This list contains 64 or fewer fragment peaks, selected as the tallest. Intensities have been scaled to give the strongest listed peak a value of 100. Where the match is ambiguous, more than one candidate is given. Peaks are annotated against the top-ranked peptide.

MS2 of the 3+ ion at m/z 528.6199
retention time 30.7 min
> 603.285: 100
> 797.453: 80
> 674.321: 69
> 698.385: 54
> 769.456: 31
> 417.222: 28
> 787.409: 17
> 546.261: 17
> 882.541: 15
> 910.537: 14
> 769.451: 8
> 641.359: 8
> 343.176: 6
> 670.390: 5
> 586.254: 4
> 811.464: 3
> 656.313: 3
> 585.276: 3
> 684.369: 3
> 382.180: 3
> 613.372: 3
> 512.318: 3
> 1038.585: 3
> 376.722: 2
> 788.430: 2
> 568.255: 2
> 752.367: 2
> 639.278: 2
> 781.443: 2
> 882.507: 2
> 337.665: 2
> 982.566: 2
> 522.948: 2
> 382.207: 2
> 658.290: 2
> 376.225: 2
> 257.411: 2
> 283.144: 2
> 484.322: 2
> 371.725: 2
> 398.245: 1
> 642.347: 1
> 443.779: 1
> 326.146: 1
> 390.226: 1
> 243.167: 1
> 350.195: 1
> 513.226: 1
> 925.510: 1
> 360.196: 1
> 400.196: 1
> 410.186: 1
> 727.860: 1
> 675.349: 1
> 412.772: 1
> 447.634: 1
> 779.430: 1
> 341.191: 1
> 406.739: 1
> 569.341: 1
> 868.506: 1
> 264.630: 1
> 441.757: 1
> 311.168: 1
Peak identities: 360.196: y3 | 417.222: y4 | 546.261: y5 | 603.285: y6 | 674.321: y7 | 337.665: y7^2+ | 787.409: y8 | 512.318: b4 | 641.359: b5 | 698.385: b6 | 797.453: b7 | 910.537: b8 | 1038.585: b10 | 343.176: y3-NH3 | 400.196: y4-NH3 | 264.630: y5-H2O^2+ | 585.276: y6-H2O | 586.254: y6-NH3 | 656.313: y7-H2O | 382.207: b3-NH3 | 779.430: b7-H2O | 390.226: b7-H2O^2+ | 484.322: a4 | 670.390: a6 | 769.456: a7 | 882.541: a8 | 522.948: prec-NH3^3+
Proposed peptide: LRELEGVLAGEGQGR
Estimated confidence: 0.99
Modifications: none | Chemical formula: C66H114N22O23 | Theoretical neutral mass: 1582.8427 Da | Intensity explained: 87% | Bond coverage: 9 of 14 | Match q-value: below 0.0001 | Protein match: Small ribosomal subunit protein uS2 (rpsB, B8GWS3) | Measured neutral mass: 1582.838 Da

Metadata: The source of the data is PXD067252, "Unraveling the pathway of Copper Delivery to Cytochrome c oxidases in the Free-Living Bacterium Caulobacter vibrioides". The biological material was derived from Caulobacter vibrioides NA1000. Recorded for this sample: strain: NA1000; material: whole cells. Proteolysis: trypsin. What were the spectra measured on? timsTOF Pro.